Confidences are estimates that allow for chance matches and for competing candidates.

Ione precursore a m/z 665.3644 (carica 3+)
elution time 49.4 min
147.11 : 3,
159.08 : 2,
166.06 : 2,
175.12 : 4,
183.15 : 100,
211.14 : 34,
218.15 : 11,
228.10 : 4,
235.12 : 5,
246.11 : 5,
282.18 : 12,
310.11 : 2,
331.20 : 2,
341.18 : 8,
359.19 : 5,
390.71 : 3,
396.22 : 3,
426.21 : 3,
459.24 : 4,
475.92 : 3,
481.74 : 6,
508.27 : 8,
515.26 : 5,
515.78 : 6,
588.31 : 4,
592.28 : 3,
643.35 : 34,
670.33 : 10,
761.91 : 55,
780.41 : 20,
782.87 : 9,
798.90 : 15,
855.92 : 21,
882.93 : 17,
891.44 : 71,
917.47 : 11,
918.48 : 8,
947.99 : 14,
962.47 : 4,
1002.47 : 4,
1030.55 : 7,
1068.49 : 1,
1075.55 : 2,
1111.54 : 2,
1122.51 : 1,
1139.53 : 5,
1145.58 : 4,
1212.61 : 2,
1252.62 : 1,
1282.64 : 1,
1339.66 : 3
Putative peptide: SASLIPHISGLEGGSVSARR (prob. 90%)
Modified residues: none
Elemental formula: C84H144N28O28
Calculated mass: 1993.0705 Da
Precursor error: +0.4 ppm
Intensity explained: 16%
Source protein: Transcription factor AP-2 gamma (Tfap2c, Q61312)
Species: Mus musculus
Order not shown by the fragments: S1-A2, P6-I8, S9-R19
Fragment annotation: y1 +R 175.12, y12++ 588.31, y15++ +PHI 761.91, b2 +SA 159.08, b3 +S 246.11, b4 +L 359.19, b3-H2O 228.10, b4-H2O 341.18, a4 331.20

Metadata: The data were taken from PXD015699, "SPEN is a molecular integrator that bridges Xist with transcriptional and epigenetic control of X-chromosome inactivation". Organism(s): Mus musculus. Sample conditions: material: nuclear extract; extract: GFP-trap immunoprecipitate. The peptides come from proteins digested with trypsin. For these measurements the instrument was Q Exactive HF-X and fragmentation was done by HCD.